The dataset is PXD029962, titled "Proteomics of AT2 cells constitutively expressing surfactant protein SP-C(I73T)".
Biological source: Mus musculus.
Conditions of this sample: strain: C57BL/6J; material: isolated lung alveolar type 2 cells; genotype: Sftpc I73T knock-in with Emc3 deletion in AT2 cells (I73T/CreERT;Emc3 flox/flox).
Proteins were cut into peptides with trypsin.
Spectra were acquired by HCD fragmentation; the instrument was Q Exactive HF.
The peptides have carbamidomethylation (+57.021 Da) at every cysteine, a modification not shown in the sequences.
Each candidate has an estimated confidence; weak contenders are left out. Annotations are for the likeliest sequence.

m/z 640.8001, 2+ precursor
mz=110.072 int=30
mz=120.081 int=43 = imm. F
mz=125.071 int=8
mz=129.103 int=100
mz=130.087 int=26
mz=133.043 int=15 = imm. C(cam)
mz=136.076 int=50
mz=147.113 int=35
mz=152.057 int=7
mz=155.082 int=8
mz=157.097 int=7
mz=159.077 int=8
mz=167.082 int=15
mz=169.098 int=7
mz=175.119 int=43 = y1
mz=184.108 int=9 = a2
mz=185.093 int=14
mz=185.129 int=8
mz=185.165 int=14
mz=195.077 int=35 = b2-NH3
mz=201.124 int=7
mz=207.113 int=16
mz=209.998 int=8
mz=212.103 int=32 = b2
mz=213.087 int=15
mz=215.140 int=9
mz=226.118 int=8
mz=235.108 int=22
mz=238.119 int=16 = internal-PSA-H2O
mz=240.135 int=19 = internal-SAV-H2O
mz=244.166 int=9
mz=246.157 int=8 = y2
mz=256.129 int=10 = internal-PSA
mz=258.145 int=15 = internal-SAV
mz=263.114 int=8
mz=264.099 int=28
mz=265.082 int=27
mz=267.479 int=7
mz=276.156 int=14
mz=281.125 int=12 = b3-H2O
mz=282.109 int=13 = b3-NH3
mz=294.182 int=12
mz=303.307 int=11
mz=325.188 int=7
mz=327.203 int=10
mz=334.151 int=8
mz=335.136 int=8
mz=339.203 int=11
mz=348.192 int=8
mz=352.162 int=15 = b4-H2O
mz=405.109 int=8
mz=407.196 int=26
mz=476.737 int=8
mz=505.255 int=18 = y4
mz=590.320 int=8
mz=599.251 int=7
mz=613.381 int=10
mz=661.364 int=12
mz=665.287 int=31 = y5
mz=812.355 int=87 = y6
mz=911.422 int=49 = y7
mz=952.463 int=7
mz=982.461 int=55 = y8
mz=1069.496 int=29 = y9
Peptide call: NPSAVFCCVAR
Estimated probability: 0.99
PTMs: only the fixed ones
Precursor error: +4.3 ppm
Bond coverage: 8 of 10
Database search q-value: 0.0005
Order not shown by the fragments: N1-P2, C8-V9